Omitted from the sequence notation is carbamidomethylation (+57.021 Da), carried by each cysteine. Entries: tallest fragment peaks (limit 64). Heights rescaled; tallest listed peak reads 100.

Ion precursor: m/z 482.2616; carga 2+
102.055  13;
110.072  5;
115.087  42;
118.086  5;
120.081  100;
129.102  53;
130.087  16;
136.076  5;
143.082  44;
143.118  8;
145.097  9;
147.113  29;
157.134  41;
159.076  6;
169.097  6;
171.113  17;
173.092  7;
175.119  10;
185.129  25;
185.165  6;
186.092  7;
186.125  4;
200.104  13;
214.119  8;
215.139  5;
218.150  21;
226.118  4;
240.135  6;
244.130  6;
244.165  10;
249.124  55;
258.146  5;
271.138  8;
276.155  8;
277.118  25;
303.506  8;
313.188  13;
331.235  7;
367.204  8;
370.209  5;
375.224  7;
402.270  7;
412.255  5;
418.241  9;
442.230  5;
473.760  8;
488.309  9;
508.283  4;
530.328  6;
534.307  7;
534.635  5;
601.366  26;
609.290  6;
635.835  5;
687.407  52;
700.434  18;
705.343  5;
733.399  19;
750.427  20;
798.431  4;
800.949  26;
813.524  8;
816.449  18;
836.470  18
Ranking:
- FEAQLVEK [0.99]
Chemical formula: C44H70N10O14
Theoretical neutral mass: 962.5073 Da
Intensity explained: 43%
Protein: Lysine--tRNA ligase (lysS, A0ABT6TR65)
Observed mass: 962.509 Da
Matched peaks:
* 102.06 = imm(E)
* 120.08 = imm(F)
* 129.10 = y1-18
* 130.09 = y1-17
* 147.11 = y1
* 249.12 = a2
* 258.15 = y2-18
* 276.16 = y2
* 277.12 = b2
* 313.19 = AQL internal
* 375.22 = y3
* 412.26 = AQLV internal
* 442.23 = EAQL internal
* 488.31 = y4
* 687.41 = y6
* 798.43 = y7-18
* 816.45 = y7

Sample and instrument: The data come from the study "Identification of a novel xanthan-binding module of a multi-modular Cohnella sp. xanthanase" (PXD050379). The sample was obtained from Cohnella sp. Sample details: strain: 56 VKM B-36720; genome: JAZDQE000000000; material: culture supernatant (secretome); extract: in-gel tryptic digest. Digest: trypsin. Spectra were recorded on Q Exactive HF using HCD fragmentation.